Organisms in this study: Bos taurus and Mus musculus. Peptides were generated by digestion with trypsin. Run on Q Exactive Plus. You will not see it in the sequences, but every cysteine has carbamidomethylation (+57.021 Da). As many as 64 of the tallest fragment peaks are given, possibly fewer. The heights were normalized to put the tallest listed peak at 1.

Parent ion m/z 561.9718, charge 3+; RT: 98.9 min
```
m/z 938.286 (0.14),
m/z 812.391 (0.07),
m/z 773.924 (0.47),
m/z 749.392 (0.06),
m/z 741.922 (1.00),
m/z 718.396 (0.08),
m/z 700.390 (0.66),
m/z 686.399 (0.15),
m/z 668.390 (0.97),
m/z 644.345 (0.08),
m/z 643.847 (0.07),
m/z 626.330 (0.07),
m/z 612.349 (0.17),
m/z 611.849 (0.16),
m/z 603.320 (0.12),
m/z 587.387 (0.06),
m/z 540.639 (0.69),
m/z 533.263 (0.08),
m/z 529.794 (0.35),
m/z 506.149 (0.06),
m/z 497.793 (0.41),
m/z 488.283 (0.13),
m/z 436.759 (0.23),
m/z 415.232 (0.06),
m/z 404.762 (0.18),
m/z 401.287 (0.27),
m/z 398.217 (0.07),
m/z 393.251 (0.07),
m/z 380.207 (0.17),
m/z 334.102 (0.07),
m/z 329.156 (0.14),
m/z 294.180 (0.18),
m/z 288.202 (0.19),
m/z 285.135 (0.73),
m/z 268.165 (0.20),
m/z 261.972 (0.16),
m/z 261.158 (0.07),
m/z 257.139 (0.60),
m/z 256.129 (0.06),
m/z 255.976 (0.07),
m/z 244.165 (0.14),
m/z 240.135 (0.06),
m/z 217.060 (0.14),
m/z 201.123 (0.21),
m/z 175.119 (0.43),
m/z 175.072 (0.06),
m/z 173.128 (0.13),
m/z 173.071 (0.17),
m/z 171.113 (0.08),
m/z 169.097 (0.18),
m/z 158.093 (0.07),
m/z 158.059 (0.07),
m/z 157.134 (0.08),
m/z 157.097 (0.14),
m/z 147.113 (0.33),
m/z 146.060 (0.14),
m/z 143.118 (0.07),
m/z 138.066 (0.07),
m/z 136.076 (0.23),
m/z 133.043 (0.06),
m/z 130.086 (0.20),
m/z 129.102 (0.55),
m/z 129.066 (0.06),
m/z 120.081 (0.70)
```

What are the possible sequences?
HFLLDGELRPLAM(+15.99)R (very strong, 99%)

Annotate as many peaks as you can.
- 175.119: y1 +R
- 603.320: y5
- 436.759: y7++ +LR
- 529.794: y9++ +GE
- 643.847: y11++ +LD
- 700.390: y12++ +L
- 773.924: y13++ +F
- 285.135: b2 +HF
- 398.217: b3 +L
- 626.330: b5 +LD
- 812.391: b7 +GE
- 158.093: y1-NH3
- 404.762: y7-CH4SO++
- 497.793: y9-CH4SO++
- 611.849: y11-CH4SO++
- 668.390: y12-CH4SO++
- 741.922: y13-CH4SO++
- 380.207: b3-H2O
- 257.139: a2
- 540.639: prec-CH4SO+++
- 120.081: imm(F)
- 612.349: y11-CH4SO++ M+1
- 644.345: y11++ M+1